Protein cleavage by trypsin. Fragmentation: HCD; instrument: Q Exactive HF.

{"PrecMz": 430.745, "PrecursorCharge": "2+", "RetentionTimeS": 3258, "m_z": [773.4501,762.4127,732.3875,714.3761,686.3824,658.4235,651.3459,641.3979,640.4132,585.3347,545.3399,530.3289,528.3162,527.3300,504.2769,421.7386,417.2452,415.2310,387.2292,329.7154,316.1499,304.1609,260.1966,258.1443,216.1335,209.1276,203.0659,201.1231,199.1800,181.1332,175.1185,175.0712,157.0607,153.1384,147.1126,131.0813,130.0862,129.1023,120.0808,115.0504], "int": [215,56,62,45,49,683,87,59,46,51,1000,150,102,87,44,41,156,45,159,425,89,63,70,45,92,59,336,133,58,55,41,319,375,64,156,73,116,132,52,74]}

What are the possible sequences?
SDIIREK [0.98]

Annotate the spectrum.
129.1023  y1-H2O
130.0862  y1-NH3
147.1126  y1
175.0712  a2
203.0659  b2
258.1443  y2-H2O
316.1499  b3
329.7154  y5^2
387.2292  y6^2
415.2310  y3-NH3
421.7386  precursor-H2O^2
527.3300  y4-H2O
528.3162  y4-NH3
545.3399  y4
585.3347  b5
640.4132  y5-H2O
641.3979  y5-NH3
658.4235  y5
686.3824  a6
714.3761  b6
773.4501  y6